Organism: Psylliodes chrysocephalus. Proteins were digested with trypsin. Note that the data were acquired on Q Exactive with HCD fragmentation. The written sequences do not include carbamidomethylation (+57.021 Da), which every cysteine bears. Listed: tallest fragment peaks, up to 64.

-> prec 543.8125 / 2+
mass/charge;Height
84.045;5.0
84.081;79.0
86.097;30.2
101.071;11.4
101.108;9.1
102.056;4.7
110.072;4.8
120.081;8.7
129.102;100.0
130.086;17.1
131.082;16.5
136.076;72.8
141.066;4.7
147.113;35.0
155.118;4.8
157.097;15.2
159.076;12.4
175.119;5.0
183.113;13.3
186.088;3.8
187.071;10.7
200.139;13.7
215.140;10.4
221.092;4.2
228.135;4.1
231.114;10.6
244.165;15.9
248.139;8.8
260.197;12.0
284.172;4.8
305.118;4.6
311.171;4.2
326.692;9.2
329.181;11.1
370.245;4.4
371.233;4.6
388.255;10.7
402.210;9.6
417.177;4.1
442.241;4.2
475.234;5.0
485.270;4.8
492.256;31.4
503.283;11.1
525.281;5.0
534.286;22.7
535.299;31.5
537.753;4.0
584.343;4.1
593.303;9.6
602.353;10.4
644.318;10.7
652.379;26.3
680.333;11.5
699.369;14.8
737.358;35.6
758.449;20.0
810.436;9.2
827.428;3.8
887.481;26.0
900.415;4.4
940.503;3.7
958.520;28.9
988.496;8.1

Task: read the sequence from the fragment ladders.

Precursor m/z 543.8125, charge 2+, neutral mass 1085.610 Da.

y ions read from the C-terminal end; the starting point is water plus a proton (19.018):
y1 147.113: +128.095 = K
y2 260.197: +113.084 = L/I
y3 388.255: +128.058 = Q
y4 503.283: +115.028 = D
y5 602.353: +99.070 = V
y? 758.449: +156.096 = possibly R, or G + V (order not shown)
y? 887.481: +129.032 = E
y? 958.520: +71.039 = A
Mass difference, last y ion to MH+: 128.10 = K

b series from the N-terminal end, starting value H+ (1.007):
b2 200.139: +199.132 = possibly A + K (order not shown)
b3 329.181: +129.042 = E
b? 485.270: +156.089 = possibly R, or G + V (order not shown)
b? 584.343: +99.073 = V
b? 699.369: +115.026 = D
b? 827.428: +128.059 = Q
b? 940.503: +113.075 = L/I
Going from the last b ion to the whole peptide (MH+ minus water): 128.10 = K

Result: KAE(156.089 Da)VDQLK, incomplete where a mass is shown. L = Leu or Ile.

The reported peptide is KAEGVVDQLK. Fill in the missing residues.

156.089 = GV (calculated 156.090)
Whole peptide: calculated 1085.608 Da, measured 1085.610.

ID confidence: 99%
Peak assignments: {"imm. E-H2O": 84.05, "imm. K-NH3": 84.08, "imm. L/I": 86.10, "imm. Q": 101.07, "a1": 101.11, "imm. E": 102.06, "y1-H2O": 129.10, "y1-NH3": 130.09, "y1": 147.11, "b2-NH3": 183.11, "b2": 200.14, "y2": 260.20, "b3-H2O": 311.17, "b3": 329.18, "y3-H2O": 370.25, "y3-NH3": 371.23, "y3": 388.26, "b5": 485.27, "y4": 503.28, "precursor-NH3(2+)": 535.30, "b6": 584.34, "y5": 602.35, "b7": 699.37, "y7": 758.45, "b8": 827.43, "y8": 887.48, "b9": 940.50, "y9": 958.52}